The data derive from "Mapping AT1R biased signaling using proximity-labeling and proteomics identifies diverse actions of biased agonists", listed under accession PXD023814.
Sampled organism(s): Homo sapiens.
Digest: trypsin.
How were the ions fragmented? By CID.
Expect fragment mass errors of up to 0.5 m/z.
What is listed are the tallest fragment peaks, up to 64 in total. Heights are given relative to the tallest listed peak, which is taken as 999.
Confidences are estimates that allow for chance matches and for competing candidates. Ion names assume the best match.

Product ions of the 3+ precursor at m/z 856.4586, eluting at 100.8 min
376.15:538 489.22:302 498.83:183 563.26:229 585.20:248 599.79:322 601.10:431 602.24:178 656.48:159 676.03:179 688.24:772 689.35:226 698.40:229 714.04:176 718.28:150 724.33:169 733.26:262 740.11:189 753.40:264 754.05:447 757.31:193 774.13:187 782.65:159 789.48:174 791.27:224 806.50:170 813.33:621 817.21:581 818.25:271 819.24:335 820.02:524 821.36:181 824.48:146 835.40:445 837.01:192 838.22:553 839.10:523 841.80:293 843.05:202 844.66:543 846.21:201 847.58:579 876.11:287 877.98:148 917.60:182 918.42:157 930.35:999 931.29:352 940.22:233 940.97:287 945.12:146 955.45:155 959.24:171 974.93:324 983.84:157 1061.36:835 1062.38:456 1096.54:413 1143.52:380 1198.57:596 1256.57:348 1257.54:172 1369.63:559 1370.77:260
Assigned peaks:
ion	m/z
y5	601.10
y6 +S	688.24
y7 +E	817.21
y8 +L	930.35
y9 +M	1061.36
y10 +H	1198.57
y10++	599.79
y11++ +L	656.48
y14++ +SEL	821.36
y15++ +N	877.98
b3 +[+229.1629]-LLE	585.20
b4 +I	698.40
b5 +D	813.33
b8 +NSE	1143.52
b9 +L	1256.57
b10 +L	1369.63
b11++ +H	754.05
b12++ +M	819.24
b13++ +L	876.11
b14++ +E	940.97
b15++ +S	983.84
b15-H2O++	974.93
y5 iso1	602.24
y6 iso1	689.35
y7 iso1	818.25
y8 iso1	931.29
y9 iso1	1062.38
b9 iso1	1257.54
b10 iso1	1370.77
Sequence: [+229.1629]-LLEIDNSELLHMLESPESLR [0.99]
Monoisotopic mass: 2566.3515 Da; Matched intensity: 54%; Neutral mass: 2566.354 Da; Order taken from the database: L1-E3, S7-E8, P16-R20